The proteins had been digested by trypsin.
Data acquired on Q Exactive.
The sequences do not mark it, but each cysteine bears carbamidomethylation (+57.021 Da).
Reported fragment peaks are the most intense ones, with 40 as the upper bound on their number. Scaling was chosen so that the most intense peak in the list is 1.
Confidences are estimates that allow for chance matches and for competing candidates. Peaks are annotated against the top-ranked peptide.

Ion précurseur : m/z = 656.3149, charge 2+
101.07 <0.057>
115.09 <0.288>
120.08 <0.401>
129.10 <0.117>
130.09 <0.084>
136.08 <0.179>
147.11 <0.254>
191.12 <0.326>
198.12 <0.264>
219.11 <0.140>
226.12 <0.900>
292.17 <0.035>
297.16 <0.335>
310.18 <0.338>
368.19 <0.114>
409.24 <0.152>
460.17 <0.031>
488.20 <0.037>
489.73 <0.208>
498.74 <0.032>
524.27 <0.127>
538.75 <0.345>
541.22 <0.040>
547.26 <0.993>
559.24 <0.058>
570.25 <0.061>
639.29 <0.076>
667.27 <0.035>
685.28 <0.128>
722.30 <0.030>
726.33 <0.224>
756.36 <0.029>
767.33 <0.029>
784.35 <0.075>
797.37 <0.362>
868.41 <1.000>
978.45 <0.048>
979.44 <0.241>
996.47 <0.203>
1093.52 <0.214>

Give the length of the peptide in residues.
It has 12 residues.

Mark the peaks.
147.11 [y1 +K]; 310.18 [y2 +Y]; 409.24 [y3 +V]; 524.27 [y4 +D]; 639.29 [y5 +D]; 726.33 [y6 +S]; 797.37 [y7 +A]; 868.41 [y8 +A]; 996.47 [y9 +Q]; 498.74 [y9²⁺]; 1093.52 [y10 +P]; 547.26 [y10²⁺]; 219.11 [b2 +FA]; 129.10 [y1-H2O]; 130.09 [y1-NH3]; 292.17 [y2-H2O]; 978.45 [y9-H2O]; 979.44 [y9-NH3]; 489.73 [y9-H2O²⁺]; 538.75 [y10-NH3²⁺]; 191.12 [a2]; 198.12 [internal PQ-CO]; 226.12 [internal PQ]; 297.16 [internal APQ]; 368.19 [internal APQA]; 570.25 [internal PQAASD]; 101.07 [Q immonium]; 120.08 [F immonium]; 136.08 [Y immonium]

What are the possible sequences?
FAPQAASDDVYK
Match probability: 99%

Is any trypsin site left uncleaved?
No, none.

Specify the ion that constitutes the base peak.
The annotation at m/z 868.41 is y8, which stands for the last 8 residues (AASDDVYK), charge 1+.